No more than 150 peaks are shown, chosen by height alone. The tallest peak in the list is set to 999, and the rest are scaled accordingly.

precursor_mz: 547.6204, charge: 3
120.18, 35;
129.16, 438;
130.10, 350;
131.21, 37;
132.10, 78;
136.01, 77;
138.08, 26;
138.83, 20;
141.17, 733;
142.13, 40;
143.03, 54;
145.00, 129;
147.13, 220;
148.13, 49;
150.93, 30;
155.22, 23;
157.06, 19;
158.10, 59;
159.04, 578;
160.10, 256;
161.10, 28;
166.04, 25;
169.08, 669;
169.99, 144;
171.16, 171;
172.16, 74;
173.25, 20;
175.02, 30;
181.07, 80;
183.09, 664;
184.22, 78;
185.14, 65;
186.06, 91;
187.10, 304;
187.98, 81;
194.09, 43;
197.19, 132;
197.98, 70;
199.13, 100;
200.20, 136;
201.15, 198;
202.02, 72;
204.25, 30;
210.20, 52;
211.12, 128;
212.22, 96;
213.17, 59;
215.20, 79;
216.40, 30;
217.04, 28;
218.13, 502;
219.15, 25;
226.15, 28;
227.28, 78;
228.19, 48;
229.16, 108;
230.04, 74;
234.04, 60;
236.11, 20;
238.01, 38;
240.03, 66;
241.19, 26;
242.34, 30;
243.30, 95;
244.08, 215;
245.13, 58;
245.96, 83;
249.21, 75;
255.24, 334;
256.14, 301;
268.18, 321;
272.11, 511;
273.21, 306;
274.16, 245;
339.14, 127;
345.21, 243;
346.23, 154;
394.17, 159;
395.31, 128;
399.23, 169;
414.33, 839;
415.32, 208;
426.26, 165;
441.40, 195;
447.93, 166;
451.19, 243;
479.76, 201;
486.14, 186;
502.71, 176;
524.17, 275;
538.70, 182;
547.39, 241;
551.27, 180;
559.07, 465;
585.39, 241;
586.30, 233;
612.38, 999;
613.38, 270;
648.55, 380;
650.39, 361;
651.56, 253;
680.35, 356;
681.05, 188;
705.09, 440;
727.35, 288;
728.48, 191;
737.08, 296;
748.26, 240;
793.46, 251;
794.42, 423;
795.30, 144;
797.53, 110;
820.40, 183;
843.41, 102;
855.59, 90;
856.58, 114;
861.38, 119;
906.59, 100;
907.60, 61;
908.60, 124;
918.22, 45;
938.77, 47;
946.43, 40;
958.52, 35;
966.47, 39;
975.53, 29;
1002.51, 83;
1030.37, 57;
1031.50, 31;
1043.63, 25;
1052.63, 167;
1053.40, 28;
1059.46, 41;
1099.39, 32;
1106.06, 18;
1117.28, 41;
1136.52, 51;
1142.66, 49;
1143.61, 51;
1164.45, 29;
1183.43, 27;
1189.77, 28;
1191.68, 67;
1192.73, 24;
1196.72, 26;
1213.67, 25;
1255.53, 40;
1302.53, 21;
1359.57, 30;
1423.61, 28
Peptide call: APLGWNM[Oxidation]KDPTPVAK (0.99)
Mods: oxidation on M7
Monoisotopic mass: 1639.8392 Da
Intensity explained: 34%
Protein match: Enoyl-[acyl-carrier-protein] reductase [NADH] (inhA, P42829)
Organism: Mycolicibacterium smegmatis
Order not shown by the fragments: P10-T11, P12-V13
Fragment matches: {"147.13": "y1 +K", "218.13": "y2 +A", "414.33": "y4 +PV", "612.38": "y6 +PT", "727.35": "y7 +D", "855.59": "y8 +K", "1002.51": "y9 +M[Oxidation]", "559.07": "y10++ +N", "1359.57": "y12 +GW", "680.35": "y12++", "737.08": "y13++ +L", "524.17": "y14+++ +P", "169.08": "b2 +AP", "339.14": "b4 +LG", "394.17": "b7++ +WNM[Oxidation]", "1423.61": "b13", "129.16": "y1-H2O", "200.20": "y2-H2O", "201.15": "y2-NH3", "141.17": "a2", "159.04": "immonium W", "415.32": "y4 isotope", "613.38": "y6 isotope"}

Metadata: organism=Mycolicibacterium smegmatis. Sample conditions: material: whole cells; medium: Middlebrook 7H9; time: mid-exponential phase (OD600 0.8); genotype: wild type. Digestion of the proteins employed trypsin. The instrument was Orbitrap Fusion. Fragment masses are of low resolution, good to about 0.5 m/z.